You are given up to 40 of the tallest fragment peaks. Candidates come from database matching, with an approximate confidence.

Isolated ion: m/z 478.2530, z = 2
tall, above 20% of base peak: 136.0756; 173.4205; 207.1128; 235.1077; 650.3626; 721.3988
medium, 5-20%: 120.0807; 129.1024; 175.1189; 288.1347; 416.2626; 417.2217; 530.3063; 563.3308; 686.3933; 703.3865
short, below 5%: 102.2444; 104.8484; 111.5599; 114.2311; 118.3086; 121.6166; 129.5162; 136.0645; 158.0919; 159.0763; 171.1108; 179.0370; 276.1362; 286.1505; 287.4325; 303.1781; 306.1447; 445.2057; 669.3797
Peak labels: 175.1189 = y1; 303.1781 = y2; 416.2626 = y3; 563.3308 = y4; 650.3626 = y5; 721.3988 = y6; 235.1077 = b2; 306.1447 = b3; 158.0919 = y1-17; 286.1505 = y2-17; 703.3865 = y6-18; 288.1347 = b3-18; 207.1128 = a2; 159.0763 = int AS; 120.0807 = F immonium; 136.0756 = Y immonium
Best match: AYASFLQR
Probability: 99%
Modifications: none
Formula: C44H66N12O12
Calculated mass: 954.4923 Da
Cleavages seen: 6 of 7
Observed mass: 954.491 Da
Specificity: one end was not made by the enzyme
Residues the ladder does not order: A1-Y2

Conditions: Sampled organism(s): Saccharomyces cerevisiae. The sample: strain: BY4741; material: cell lysate; genotype: Asc1-3xFLAG tagged; treatment: heat shock 42°C; time: 1 h; medium: YPD; extract: anti-FLAG immunoprecipitation. Proteolytic enzyme: trypsin. Instrument for these spectra: Orbitrap Fusion.